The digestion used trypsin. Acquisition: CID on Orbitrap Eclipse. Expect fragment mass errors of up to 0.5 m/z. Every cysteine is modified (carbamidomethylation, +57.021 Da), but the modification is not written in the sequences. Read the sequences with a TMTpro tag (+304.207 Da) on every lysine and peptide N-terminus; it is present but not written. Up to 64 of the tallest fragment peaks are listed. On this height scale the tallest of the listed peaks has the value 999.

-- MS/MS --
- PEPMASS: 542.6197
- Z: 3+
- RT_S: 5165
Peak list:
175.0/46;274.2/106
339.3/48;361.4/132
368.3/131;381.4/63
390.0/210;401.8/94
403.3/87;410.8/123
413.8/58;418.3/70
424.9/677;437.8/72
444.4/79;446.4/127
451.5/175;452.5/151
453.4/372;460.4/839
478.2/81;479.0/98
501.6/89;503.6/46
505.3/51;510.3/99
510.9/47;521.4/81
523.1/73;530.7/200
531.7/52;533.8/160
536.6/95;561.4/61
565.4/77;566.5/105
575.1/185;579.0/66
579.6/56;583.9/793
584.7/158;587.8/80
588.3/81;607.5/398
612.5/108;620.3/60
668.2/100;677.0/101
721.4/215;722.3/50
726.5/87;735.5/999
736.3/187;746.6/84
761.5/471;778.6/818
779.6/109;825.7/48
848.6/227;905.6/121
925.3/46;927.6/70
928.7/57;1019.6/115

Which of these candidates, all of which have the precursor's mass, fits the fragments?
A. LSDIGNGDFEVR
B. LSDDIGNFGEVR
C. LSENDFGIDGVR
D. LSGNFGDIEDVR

Answer: B

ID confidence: secure, 99%
Ions assigned:
mz,ion
274.2,y2
361.4,y6++
390.0,y7++
403.3,y3
418.3,b1
424.9,b5++
444.4,b6-H2O++
446.4,y8++
453.4,b6++
460.4,y4
505.3,b2
510.3,b7++
561.4,y10++
575.1,b8-H2O++
583.9,b8++
607.5,y5
612.5,b9++
668.2,b10-H2O++
677.0,b10++
721.4,y6
722.3,y6 M+1
726.5,b11++
735.5,b4
736.3,b4 M+1
778.6,y7
779.6,y7 M+1
848.6,b5
905.6,b6
1019.6,b7